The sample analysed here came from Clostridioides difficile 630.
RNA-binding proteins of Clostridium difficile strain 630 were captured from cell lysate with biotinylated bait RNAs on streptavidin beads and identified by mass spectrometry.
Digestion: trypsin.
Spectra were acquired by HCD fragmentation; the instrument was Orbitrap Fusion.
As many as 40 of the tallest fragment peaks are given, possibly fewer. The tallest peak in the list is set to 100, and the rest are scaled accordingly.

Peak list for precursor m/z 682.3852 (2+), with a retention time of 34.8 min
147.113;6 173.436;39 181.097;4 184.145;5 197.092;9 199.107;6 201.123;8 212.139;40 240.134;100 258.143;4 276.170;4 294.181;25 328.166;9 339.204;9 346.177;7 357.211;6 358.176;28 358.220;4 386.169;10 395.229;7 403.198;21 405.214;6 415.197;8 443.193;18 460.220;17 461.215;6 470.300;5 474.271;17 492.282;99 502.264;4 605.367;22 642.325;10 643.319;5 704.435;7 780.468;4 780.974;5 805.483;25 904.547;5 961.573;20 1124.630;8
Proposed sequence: [+26.0157]-VNYGVTVLPTFK (confidence 90%)
Modifications: an acetaldehyde adduct on the N-terminus; Calculated mass: 1362.7547 Da; Mass error: +0.8 ppm; Intensity explained: 79%; Cleavages seen: 10 of 11; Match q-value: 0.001; Protein: Maltose/maltodextrin-binding periplasmic protein (malE, P0AEX9); Location: 266-277; Residues whose order the peaks leave open: V1-N2
Annotation: 147.113 [y1], 181.097 [int. PT-H2O], 199.107 [int. PT], 201.123 [int. VT], 212.139 [a2], 240.134 [b2], 258.143 [int. GVT], 276.170 [y2-H2O], 294.181 [y2], 328.166 [int. PTF-H2O], 346.177 [int. PTF], 357.211 [int. GVTV], 386.169 [b3-NH3], 395.229 [y3], 403.198 [b3], 443.193 [b4-NH3], 460.220 [b4], 474.271 [y4-H2O], 492.282 [y4], 605.367 [y5], 642.325 [b6-H2O], 704.435 [y6], 805.483 [y7], 904.547 [y8], 961.573 [y9], 1124.630 [y10]